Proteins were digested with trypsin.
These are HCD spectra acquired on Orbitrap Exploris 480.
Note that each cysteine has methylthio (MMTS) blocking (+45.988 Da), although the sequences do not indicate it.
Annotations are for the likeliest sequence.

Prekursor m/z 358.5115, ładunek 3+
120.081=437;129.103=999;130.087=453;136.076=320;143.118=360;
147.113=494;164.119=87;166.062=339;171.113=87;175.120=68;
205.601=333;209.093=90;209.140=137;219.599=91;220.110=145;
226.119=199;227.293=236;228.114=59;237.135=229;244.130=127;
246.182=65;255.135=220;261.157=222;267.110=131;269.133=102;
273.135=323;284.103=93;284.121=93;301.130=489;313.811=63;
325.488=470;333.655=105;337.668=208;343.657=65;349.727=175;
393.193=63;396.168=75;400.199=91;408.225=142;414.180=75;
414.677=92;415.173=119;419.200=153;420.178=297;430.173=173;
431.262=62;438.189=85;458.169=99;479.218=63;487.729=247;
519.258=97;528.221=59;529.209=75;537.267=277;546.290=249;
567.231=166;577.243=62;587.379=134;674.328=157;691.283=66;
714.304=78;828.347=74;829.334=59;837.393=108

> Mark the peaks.
147.113,y_1+
261.157,y_2+
408.225,y_3+
674.328,y_5+
337.668,y_5++
837.393,y_6+
419.200,y_6++
487.729,y_7++
325.488,y_7+++
237.135,b_2+
400.199,b_3+
269.133,b_4++
333.655,b_5++
129.103,y_1-H2O+
130.087,y_1-NH3+
244.130,y_2-NH3+
519.258,y_4-H2O+
479.218,y_7-NH3++
209.140,a_2+
537.267,p++
396.168,internal HEF-H2O
414.180,internal HEF
430.173,internal YHE
438.189,internal HYH
528.221,internal HEFN
567.231,internal HYHE
577.243,internal YHEF
120.081,immonium F
136.076,immonium Y

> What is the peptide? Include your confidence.
VHYHEFNK
Assignment confidence: 0.99